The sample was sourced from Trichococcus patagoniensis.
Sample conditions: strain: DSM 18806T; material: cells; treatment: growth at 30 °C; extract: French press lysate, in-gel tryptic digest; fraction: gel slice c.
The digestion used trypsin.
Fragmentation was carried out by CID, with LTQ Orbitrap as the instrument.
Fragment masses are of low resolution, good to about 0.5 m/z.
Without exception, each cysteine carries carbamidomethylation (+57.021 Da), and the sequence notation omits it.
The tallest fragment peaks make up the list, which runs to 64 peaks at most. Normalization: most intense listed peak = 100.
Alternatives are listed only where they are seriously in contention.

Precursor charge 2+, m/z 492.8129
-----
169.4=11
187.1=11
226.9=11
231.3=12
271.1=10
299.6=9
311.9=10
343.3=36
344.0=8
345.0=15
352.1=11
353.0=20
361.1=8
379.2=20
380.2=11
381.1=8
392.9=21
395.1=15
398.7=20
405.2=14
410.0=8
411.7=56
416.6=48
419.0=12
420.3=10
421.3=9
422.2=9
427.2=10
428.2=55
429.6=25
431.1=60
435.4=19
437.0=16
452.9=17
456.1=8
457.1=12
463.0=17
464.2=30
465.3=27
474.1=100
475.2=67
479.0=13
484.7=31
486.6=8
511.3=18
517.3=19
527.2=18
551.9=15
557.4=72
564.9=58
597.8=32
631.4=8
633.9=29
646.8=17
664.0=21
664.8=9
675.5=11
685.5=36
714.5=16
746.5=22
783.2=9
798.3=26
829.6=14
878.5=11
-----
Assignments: 557.4 (y5+), 685.5 (y6+), 343.3 (y6++), 798.3 (y7+), 435.4 (y8++), 187.1 (b2+), 428.2 (b4+), 410.0 (b4-H2O+), 484.7 (parent-NH3++)
Candidate peptides:
#1 DAIKGLLVR 0.95
Modified residues: none
Chemical formula: C44H81N13O12
Monoisotopic mass: 983.6128 Da
Mass error: -1.5 ppm
Explained intensity: 21%
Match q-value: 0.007
Taxon: Trichococcus patagoniensis
Observed mass: 983.611 Da
Order not shown by the fragments: G5-R9